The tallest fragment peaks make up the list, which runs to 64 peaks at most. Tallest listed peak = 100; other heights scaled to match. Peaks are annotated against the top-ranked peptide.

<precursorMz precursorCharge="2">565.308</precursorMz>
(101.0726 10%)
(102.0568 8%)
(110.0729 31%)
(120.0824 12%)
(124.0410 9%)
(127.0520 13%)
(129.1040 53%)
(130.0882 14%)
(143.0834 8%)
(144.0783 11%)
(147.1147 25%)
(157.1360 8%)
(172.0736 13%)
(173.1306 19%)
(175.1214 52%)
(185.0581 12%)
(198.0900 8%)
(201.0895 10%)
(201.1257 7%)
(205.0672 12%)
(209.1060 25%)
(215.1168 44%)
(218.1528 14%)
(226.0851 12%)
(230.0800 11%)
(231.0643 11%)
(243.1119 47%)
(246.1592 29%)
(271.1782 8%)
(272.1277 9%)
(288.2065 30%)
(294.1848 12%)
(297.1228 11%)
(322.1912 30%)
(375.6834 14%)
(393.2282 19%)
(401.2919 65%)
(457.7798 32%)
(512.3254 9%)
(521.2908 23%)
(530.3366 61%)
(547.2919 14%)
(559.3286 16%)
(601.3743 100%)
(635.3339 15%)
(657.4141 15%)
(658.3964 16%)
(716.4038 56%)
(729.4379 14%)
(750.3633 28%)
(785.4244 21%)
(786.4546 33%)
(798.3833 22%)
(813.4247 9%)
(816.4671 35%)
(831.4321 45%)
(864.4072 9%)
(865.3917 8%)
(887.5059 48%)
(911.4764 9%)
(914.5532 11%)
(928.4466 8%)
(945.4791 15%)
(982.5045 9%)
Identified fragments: 175.12 -> y1 +R | 246.16 -> y2 +A | 559.33 -> y5 +VVD | 658.40 -> y6 +V | 729.44 -> y7 +A | 816.47 -> y8 +S | 887.51 -> y9 +A | 172.07 -> b1 +[Carbamidomethyl]-N | 243.11 -> b2 +A | 226.09 -> b2-NH3 | 297.12 -> b3-NH3 | 144.08 -> a1 | 215.12 -> a2
Best candidate: [Carbamidomethyl]-NAASAVVVDAR - medium

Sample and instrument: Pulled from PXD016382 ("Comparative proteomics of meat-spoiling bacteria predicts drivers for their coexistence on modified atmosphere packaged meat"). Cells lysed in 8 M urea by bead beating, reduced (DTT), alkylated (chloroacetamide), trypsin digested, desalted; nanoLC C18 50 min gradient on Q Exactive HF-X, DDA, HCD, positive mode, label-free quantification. Sample conditions: material: bacterial cells; medium: meat simulation medium; time: exponential growth phase. Protein digestion was performed with trypsin. The instrument in this experiment was Q Exactive HF-X; ions were fragmented by HCD.